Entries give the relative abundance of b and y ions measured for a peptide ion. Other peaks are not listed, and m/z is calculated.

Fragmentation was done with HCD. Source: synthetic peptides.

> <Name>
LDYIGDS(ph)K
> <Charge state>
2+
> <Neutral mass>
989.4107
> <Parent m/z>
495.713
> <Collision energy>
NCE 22
Peak	mz	abundance %	assignment
1	147.113	4	y1
2	229.118	79	b2
3	314.111	7	y2
4	381.657	16	y6²⁺
5	392.182	54	b3
6	429.138	2	y3
7	486.160	80	y4
8	505.266	11	b4
9	599.244	46	y5
10	762.307	100	y6
11	877.334	53	y7

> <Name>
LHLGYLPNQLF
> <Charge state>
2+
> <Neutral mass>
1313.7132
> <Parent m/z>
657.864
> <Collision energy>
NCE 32
Peak	mz	abundance %	assignment
1	166.086	14	y1
2	251.150	20	b2
3	279.170	12	y2
4	364.234	10	b3
5	397.732	6	b7²⁺
6	407.229	2	y3
7	421.256	4	b4
8	454.753	10	b8²⁺
9	518.782	13	b9²⁺
10	584.319	29	b5
11	618.325	7	y5
12	697.403	100	b6
13	731.409	2	y6
14	794.456	2	b7
15	908.499	16	b8
16	1036.557	31	b9
17	1149.641	2	b10

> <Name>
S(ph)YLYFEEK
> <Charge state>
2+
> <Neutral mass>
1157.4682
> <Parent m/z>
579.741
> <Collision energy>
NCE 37
Peak	mz	abundance %	assignment
1	147.113	76	y1
2	276.155	44	y2
3	331.069	8	b2
4	405.198	26	y3
5	444.153	9	b3
6	552.266	62	y4
7	715.330	100	y5
8	828.414	41	y6

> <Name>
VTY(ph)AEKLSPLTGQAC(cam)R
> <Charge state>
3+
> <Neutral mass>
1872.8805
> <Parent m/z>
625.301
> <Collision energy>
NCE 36
Peak	mz	abundance %	assignment
1	175.119	18	y1
2	201.123	19	b2
3	406.187	16	y3
4	444.153	8	b3
5	451.729	11	y8²⁺
6	515.190	8	b4
7	534.245	12	y4
8	535.252	4	b9²⁺
9	591.267	60	y5
10	615.835	2	y11²⁺
11	644.233	8	b5
12	680.356	3	y12²⁺
13	692.314	100	y6
14	772.328	9	b6
15	805.398	27	y7
16	837.389	8	y14²⁺
17	885.412	9	b7
18	887.913	6	y15²⁺
19	902.451	70	y8
20	972.444	8	b8
21	989.483	47	y9
22	1102.567	24	y10

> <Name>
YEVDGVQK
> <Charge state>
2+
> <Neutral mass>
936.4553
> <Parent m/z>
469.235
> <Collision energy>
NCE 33
Peak	mz	abundance %	assignment
1	147.113	23	y1
2	216.134	1	y4²⁺
3	275.171	40	y2
4	293.113	57	b2
5	374.240	6	y3
6	431.261	47	y4
7	546.288	43	y5
8	564.230	2	b5
9	645.357	100	y6
10	774.399	42	y7

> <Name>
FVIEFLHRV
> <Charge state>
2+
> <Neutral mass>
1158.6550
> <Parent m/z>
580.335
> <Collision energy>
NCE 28
Peak	mz	abundance %	assignment
1	247.144	55	b2
2	274.187	10	y2
3	336.203	5	y5²⁺
4	360.228	9	b3
5	400.724	4	y6²⁺
6	411.246	21	y3
7	457.266	57	y7²⁺
8	489.271	9	b4
9	506.801	11	y8²⁺
10	521.795	9	b8²⁺
11	524.330	21	y4
12	636.339	4	b5
13	671.399	45	y5
14	749.423	2	b6
15	800.441	63	y6
16	886.482	3	b7
17	913.525	100	y7
18	1012.594	4	y8

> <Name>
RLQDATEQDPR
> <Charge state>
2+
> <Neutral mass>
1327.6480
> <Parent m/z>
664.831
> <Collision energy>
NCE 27
Peak	mz	abundance %	assignment
1	175.119	1	y1
2	272.172	100	y2
3	513.278	5	b4
4	814.405	1	b7
5	816.385	3	y7
6	1057.491	78	b9

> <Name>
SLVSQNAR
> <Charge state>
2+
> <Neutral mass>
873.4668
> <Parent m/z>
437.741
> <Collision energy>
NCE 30
Peak	mz	abundance %	assignment
1	175.119	11	y1
2	201.123	52	b2
3	288.148	2	y5²⁺
4	300.192	2	b3
5	337.683	6	y6²⁺
6	360.199	6	y3
7	488.258	14	y4
8	575.290	100	y5
9	674.358	99	y6

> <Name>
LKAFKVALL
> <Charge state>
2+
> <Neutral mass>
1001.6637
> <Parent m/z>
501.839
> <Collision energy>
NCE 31
Peak	mz	abundance %	assignment
1	132.102	25	y1
2	242.186	40	b2
3	245.186	21	y2
4	313.223	13	b3
5	436.292	13	b8²⁺
6	445.297	60	y8²⁺
7	460.292	9	b4
8	543.386	16	y5
9	588.387	8	b5
10	687.455	14	b6
11	690.455	26	y6
12	758.492	40	b7
13	761.492	100	y7
14	871.576	21	b8
15	889.587	7	y8

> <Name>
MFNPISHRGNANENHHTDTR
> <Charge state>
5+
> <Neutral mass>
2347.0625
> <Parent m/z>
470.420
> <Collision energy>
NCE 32
Peak	mz	abundance %	assignment
1	175.119	10	y1
2	276.167	100	y2
3	279.116	7	b2
4	315.154	14	y5²⁺
5	383.683	7	y6²⁺
6	391.194	4	y3
7	393.159	11	b3
8	440.705	5	y7²⁺
9	490.230	9	b13³⁺
10	492.241	19	y4
11	505.226	4	y8²⁺
12	553.588	7	y14³⁺
13	582.599	43	y15³⁺
14	597.766	2	y10²⁺
15	620.293	10	y16³⁺
16	629.300	21	y5
17	652.644	26	y17³⁺
18	653.299	14	b17³⁺
19	683.298	2	y12²⁺
20	690.658	2	y18³⁺
21	766.359	4	y6
22	873.394	5	y15²⁺

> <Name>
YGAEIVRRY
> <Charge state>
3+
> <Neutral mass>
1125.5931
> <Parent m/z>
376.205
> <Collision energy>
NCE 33
Peak	mz	abundance %	assignment
1	221.092	2	b2
2	297.180	1	y4²⁺
3	338.182	3	y2
4	353.722	10	y5²⁺
5	418.243	4	y6²⁺
6	453.761	13	y7²⁺
7	482.272	100	y8²⁺